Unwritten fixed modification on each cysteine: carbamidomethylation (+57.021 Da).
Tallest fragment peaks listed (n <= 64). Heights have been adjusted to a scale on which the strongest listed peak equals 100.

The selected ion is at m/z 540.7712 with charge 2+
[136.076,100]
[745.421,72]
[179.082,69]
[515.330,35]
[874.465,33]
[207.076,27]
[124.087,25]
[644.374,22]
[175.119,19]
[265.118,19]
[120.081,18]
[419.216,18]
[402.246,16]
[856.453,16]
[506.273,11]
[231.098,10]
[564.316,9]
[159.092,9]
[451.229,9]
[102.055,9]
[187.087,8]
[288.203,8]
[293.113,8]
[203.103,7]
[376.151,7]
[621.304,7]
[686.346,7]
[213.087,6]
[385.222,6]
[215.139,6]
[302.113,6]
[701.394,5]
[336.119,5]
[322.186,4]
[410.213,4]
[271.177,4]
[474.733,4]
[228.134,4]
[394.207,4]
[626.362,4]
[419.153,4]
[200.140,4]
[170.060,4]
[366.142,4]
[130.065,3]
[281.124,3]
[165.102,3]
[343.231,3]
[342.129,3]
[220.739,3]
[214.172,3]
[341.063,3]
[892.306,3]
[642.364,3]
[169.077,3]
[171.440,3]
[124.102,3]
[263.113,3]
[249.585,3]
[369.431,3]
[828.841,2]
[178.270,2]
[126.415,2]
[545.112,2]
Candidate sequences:
  [Carbamyl]-YETELNLR [firm, 99%]
Monoisotopic mass: 1079.5247 Da | Mass error: +2.9 ppm | Explained intensity: 66% | Source protein: Keratin, type I cytoskeletal 14 (KRT14, P02533) | Organism: Homo sapiens
Matched peaks:
y1: 175.12
y2: 288.20
y3: 402.25
y4: 515.33
y5: 644.37
y6: 745.42
y7: 874.47
b1: 207.08
b2: 336.12
y2-NH3: 271.18
y3-NH3: 385.22
y5-H2O: 626.36
y7-H2O: 856.45
b3-H2O: 419.15
a1: 179.08
int LN-CO: 200.14
int ET-CO: 203.10
int ET-H2O: 213.09
int LN: 228.13
int ET: 231.10
immonium E: 102.06
immonium Y: 136.08

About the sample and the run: Sample species: Homo sapiens. Recorded for this sample: clinical group: histologically normal; time: adult; material: esophagus; extract: basic reversed-phase peptide fractionation; method: basic reversed-phase fractionation, LTQ Orbitrap Velos; fraction: 19. Proteins were proteolysed with trypsin. Fragmentation type: HCD.